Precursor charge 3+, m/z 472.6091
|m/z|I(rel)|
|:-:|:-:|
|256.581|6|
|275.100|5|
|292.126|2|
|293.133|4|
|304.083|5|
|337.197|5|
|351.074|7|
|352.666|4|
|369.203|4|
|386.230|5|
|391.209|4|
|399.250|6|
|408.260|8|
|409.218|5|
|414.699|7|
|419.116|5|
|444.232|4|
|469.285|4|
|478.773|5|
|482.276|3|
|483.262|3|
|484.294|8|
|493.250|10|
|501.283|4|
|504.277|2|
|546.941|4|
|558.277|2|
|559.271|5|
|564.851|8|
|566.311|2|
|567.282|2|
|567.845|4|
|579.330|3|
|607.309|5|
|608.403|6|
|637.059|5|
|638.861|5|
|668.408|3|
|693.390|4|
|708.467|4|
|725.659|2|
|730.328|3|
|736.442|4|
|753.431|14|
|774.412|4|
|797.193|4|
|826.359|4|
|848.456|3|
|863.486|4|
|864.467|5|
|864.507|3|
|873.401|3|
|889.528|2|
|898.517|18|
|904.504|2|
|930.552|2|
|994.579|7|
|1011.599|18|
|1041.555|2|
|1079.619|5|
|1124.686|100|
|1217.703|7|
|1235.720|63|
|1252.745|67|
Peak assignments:
* 1124.686 = y9+
* 1252.745 = y10+
* 1235.720 = y10-NH3+
* 898.517 = y7+
* 1011.599 = y8+
* 753.431 = y6-NH3+
* 994.579 = b8-H2O+
* 275.100 = b2-NH3+
* 501.283 = y4+
* 483.262 = y4-H2O+
* 292.126 = b2+
Ranking:
1. YQLLQLRPTQR 95%
PTMs: none
Elemental formula: C63H106N20O17
Precursor error: +0.7 ppm
Bond coverage: 5 of 10
From protein: N-alpha-acetyltransferase 16, NatA auxiliary subunit (Naa16, Q9DBB4)
Position in protein: 138-148
Species: Mus musculus
Neutral mass: 1414.805 Da
Residues the ladder does not order: Q5-R7, P8-R11

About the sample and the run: The specimen is from Mus musculus. The sample: treatment: proximity-dependent biotinylation of Lima1 interactors; extract: anti-biotin antibody enrichment of biotinylated peptides. The proteins underwent trypsin digestion. Recorded on timsTOF Pro. Where isotope peaks gave a fragment's charge, it was converted to its singly charged m/z.